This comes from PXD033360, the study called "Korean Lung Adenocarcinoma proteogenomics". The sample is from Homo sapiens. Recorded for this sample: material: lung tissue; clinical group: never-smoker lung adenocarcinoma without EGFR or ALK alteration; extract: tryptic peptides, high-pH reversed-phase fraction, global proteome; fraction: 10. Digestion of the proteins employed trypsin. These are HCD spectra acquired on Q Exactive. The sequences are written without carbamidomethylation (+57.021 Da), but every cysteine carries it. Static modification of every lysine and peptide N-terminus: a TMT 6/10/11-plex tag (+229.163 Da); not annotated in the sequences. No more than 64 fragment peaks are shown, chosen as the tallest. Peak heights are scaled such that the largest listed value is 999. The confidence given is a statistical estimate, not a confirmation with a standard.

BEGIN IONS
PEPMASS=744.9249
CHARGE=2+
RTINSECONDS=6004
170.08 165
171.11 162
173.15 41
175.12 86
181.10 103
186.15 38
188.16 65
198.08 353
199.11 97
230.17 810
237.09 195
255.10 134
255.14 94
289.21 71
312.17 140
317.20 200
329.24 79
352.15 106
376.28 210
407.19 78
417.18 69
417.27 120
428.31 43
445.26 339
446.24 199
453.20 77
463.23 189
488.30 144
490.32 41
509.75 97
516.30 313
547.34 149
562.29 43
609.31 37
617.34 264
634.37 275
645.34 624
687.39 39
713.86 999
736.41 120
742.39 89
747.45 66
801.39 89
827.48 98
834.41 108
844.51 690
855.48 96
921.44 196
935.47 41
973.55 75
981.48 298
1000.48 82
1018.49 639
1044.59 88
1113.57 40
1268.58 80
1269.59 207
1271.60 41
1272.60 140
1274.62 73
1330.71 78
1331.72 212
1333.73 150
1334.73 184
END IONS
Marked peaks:
376.28: y1+
490.32: y2+
547.34: y3+
634.37: y4+
747.45: y5+
844.51: y6+
973.55: y7+
1044.59: y8+
317.20: b1+
445.26: b2+
516.30: b3+
645.34: b4+
742.39: b5+
855.48: b6+
1113.57: b9+
617.34: y4-NH3+
827.48: y6-NH3+
289.21: a1+
417.27: a2+
488.30: a3+
736.41: prec-NH3++
230.17: cleaved tag
Suggested sequence: SQAEPLSGNK
How sure: 0.99
Lower-ranked matches: none in contention
Monoisotopic mass: 1487.8350 Da
Precursor error: +0.2 ppm
Matched intensity: 44%
Bonds covered: 9 of 9
Protein's organism: Homo sapiens
Observed mass: 1487.835 Da
Residues the ladder does not order: none